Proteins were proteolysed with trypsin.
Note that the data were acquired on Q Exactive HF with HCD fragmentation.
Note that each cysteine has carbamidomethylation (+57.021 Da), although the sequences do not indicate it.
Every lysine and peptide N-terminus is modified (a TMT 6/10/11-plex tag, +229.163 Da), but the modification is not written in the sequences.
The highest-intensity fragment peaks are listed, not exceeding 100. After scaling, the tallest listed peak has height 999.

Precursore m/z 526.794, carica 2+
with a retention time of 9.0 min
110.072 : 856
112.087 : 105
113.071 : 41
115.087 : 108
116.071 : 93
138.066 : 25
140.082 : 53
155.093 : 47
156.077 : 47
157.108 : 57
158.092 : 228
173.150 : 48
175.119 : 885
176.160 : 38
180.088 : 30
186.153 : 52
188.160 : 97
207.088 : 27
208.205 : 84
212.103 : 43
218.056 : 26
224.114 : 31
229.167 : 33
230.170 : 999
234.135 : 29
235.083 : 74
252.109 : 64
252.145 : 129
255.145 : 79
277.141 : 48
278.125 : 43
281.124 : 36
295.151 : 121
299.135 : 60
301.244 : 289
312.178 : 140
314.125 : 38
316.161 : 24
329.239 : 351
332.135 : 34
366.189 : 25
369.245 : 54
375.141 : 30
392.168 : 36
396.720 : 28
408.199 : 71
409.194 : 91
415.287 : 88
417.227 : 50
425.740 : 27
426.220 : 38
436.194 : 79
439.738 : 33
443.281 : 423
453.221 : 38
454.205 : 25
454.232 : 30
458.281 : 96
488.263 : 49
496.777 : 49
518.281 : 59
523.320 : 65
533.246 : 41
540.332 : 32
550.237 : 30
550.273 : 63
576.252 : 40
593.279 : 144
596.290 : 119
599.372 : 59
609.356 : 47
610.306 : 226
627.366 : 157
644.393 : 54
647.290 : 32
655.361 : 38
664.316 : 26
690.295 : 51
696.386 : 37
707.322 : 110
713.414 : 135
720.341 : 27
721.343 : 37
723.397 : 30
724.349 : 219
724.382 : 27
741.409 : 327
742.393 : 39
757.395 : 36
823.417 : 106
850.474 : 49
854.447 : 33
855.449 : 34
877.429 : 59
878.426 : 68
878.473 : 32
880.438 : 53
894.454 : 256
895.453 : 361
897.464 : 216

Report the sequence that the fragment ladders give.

For the precursor at m/z 526.794 in charge state 2+, the neutral mass is 1051.573 Da.

The y ions, taken from the C-terminus, build up from water plus a proton (19.018):
y1 175.119: +156.101 = R
y2 312.178: +137.059 = H
y3 426.220: +114.042 = N
y5 610.306: +184.086 = a mass that would fit P + S
y6 724.349: +114.043 = N
Whole peptide (MH+) minus the last y ion: 328.23 = V with the terminal +229.16

The b series is read from the N-terminus and starts from a proton (1.007):
b1 329.239: +328.232 = V with the terminal +229.16
b2 443.281: +114.042 = N
b3 540.332: +97.051 = P
b4 627.366: +87.034 = S
b5 741.409: +114.043 = N
b6 878.473: +137.064 = H
Delta mass, final b ion to full peptide (MH+ minus water): 156.10 = R

The spectrum matches VNPSNHR, whose calculated mass is 1051.573 Da.

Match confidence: confident, 99%
Matched peaks:
whole tag	230.170
y1	175.119
H immonium	110.072
b2	443.281
b1	329.239
b5	741.409
a1	301.244
y1-NH3	158.092
y5	610.306
y6	724.349
b4	627.366
y5-NH3	593.279
y2	312.178
a5	713.414
y2-NH3	295.151
y6-NH3	707.322
R-NH3 immonium	112.087
y3-NH3	409.194
a2	415.287
internal-PSNH	436.194
internal-NH	252.109
internal-NPS	299.135
precursor-NH3²⁺	518.281
a4	599.372
y1-H2O	157.108
a6	850.474
b4-H2O	609.356
internal-NP	212.103
y3	426.220
internal-NPS-H2O	281.124
b6²⁺	439.738
b6	878.473
b3	540.332
internal-NH-CO	224.114
b5-H2O	723.397
b5-NH3	724.382